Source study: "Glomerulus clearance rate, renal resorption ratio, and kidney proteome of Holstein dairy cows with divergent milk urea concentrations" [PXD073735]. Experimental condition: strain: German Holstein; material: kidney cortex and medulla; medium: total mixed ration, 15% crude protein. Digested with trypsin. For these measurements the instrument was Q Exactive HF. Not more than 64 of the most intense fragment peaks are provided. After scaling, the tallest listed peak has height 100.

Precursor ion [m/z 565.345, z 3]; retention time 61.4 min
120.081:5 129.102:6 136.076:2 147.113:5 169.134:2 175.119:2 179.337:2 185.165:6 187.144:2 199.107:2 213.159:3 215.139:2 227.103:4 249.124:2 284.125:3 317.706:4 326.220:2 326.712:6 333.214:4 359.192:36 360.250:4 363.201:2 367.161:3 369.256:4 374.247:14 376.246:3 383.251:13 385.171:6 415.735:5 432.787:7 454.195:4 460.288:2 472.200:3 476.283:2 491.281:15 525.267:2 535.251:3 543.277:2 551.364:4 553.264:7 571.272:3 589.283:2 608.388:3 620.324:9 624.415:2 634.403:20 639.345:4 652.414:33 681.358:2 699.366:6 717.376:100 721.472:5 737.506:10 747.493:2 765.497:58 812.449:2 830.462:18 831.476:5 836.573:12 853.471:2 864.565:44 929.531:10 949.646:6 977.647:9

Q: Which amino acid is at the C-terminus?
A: Lysine, written K.

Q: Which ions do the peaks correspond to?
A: y1 = 147.113; y3 = 333.214; y5 = 491.281; y6 = 620.324; y7 = 717.376; y7²⁺ = 359.192; y8 = 830.462; y8²⁺ = 415.735; y9 = 929.531; b5 = 551.364; b6 = 652.414; b6²⁺ = 326.712; b7 = 765.497; b7²⁺ = 383.251; b8 = 864.565; b8²⁺ = 432.787; b9 = 977.647; y1-H2O = 129.102; y7-H2O = 699.366; y8-H2O = 812.449; b6-H2O = 634.403; b6-H2O²⁺ = 317.706; b7-H2O = 747.493; b7-H2O²⁺ = 374.247; a6 = 624.415; a7 = 737.506; a8 = 836.573; int IV-CO = 185.165; int TI-CO = 187.144; int PE-CO = 199.107; int IV = 213.159; int TI = 215.139; int PE = 227.103; int PEG = 284.125; int PEGT = 385.171; int PEGTS = 472.200; int PEGTSV = 571.272

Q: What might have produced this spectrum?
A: LRIPATIVLPEGTSVK (0.99)

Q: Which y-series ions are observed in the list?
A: y1, y3, y5, y6, y7, y8 and y9.

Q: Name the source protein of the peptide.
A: L-serine deaminase (SDSL, A5PKH5), residues 86 to 101.